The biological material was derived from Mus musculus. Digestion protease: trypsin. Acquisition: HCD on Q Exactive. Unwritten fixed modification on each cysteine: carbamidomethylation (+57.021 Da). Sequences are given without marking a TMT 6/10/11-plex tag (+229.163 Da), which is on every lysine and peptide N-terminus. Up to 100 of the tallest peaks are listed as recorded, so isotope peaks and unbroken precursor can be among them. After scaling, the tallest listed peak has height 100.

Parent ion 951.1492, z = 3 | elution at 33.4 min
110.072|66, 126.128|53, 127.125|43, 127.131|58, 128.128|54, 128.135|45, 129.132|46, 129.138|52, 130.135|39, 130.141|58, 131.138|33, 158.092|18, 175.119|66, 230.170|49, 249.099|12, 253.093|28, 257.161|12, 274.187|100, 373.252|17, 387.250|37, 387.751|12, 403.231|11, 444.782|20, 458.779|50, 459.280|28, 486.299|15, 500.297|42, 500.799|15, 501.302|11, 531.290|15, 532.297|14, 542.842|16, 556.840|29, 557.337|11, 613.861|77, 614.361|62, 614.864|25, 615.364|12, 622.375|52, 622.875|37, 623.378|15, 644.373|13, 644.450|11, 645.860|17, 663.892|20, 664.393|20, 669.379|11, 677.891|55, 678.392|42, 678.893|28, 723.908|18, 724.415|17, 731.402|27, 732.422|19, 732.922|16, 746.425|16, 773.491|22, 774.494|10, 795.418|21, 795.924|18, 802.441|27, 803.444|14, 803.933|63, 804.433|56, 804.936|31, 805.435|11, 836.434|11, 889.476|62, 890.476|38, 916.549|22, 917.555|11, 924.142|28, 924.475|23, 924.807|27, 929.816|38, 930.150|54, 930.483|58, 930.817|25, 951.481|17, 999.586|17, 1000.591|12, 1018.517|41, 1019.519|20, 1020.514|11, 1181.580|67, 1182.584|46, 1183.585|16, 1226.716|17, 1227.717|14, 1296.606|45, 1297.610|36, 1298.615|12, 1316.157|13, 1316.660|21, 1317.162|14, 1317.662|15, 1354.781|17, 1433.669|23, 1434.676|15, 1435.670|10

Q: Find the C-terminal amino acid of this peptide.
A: Arginine (R)

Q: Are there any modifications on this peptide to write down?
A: Yes, record methylation on E4 and oxidation on M5.

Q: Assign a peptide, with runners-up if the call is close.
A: GKEE(+14.02)M(+15.99)LNQHDYESASLQEVR
Confidence: very likely, 90%

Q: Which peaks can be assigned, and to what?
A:
110.072 imm. H
126.128 reporter ion
127.125 reporter ion
127.131 reporter ion
128.128 reporter ion
128.135 reporter ion
129.132 reporter ion
129.138 reporter ion
130.135 reporter ion
130.141 reporter ion
131.138 reporter ion
158.092 y1-NH3
175.119 y1
230.170 tag ion
253.093 int(HD)
257.161 y2-NH3
274.187 y2
387.250 b3^2+
387.751 b3^2+ isotope
403.231 y3
458.779 b4^2+
459.280 b4^2+ isotope
531.290 y4
644.373 y5
644.450 b2
645.860 b7^2+
731.402 y6
773.491 b3
774.494 b3 isotope
802.441 y7
803.444 y7 isotope
889.476 y8
890.476 y8 isotope
916.549 b4
917.555 b4 isotope
929.816 parent-CH4SO^3+
930.150 parent-CH4SO^3+ isotope
930.483 parent-CH4SO^3+ 2nd isotope
930.817 parent-CH4SO^3+ 3rd isotope
999.586 b5-CH4SO
1000.591 b5-CH4SO isotope
1018.517 y9
1019.519 y9 isotope
1020.514 y9 2nd isotope
1181.580 y10
1182.584 y10 isotope
1183.585 y10 2nd isotope
1226.716 b7-CH4SO
1227.717 b7-CH4SO isotope
1296.606 y11
1297.610 y11 isotope
1298.615 y11 2nd isotope
1354.781 b8-CH4SO
1433.669 y12
1434.676 y12 isotope
1435.670 y12 2nd isotope

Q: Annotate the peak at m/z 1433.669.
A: That's y12 at m/z 1433.669, in other words the last 12 residues (HDYESASLQEVR), charge 1+.

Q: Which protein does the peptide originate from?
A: Alpha-actinin-3 (Actn3, O88990), residues 425 to 444.

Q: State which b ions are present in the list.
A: b2, b3, b4 and b7.

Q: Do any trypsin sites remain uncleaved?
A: The number of missed sites is 1: after K2.